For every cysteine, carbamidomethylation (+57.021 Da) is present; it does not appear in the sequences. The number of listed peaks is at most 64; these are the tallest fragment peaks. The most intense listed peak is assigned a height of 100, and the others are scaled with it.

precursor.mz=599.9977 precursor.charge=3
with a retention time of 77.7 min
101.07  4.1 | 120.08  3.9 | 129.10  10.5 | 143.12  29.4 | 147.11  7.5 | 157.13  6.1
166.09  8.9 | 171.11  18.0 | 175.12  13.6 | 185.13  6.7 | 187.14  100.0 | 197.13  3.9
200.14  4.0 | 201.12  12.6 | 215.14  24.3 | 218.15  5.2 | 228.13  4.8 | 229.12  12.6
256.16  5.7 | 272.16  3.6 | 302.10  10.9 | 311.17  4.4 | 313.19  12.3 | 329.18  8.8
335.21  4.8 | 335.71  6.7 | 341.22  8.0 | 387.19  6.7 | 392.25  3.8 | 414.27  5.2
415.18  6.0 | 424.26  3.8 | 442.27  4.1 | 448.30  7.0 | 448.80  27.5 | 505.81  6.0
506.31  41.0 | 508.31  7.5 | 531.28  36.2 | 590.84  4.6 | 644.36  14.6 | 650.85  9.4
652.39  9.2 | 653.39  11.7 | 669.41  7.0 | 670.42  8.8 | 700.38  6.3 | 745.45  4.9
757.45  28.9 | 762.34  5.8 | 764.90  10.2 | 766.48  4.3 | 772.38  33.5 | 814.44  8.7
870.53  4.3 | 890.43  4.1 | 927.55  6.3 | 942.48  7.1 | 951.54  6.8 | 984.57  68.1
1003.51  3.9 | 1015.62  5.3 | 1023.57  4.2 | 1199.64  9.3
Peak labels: 129.10 y1-H2O; 143.12 a2; 147.11 y1; 171.11 b2; 200.14 y2-H2O; 201.12 y2-NH3; 218.15 y2; 329.18 y3-H2O; 387.19 y4-NH3; 650.85 y12²⁺; 700.38 y13²⁺; 762.34 y7; 764.90 y14²⁺; 814.44 y15²⁺; 890.43 y8; 1003.51 y9; 1199.64 y11
Proposed peptides:
1) AVVEVTPVLKWDGGEAK [99%]
Modified residues: none; Precursor error: +2.2 ppm; Bonds covered: 10 of 16; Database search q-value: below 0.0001; Source protein: Uncharacterized protein (DWW25_07390, A0A412VZZ2); Position in protein: 54-70; Observed mass: 1796.971 Da; Stretches of unproven order: A1-V2, P7-V8, W11-E15
Apparently also in the isolation window: TIGGIIIPDTAK, 2+, precursor 599.86. Ions: 215.14 b2; 272.16 b3; 442.27 b5; 531.28 y5; 644.36 y6; 757.45 y7; 870.53 y8; 927.55 y9; 984.57 y10

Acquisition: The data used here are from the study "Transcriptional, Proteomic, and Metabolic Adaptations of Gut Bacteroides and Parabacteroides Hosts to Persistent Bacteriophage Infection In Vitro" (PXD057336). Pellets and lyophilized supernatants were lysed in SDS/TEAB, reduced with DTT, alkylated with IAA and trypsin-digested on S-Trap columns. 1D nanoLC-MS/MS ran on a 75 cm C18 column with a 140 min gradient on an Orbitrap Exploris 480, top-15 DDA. Proteolysis was carried out with trypsin. Fragmentation by HCD; spectra measured on Orbitrap Exploris 480.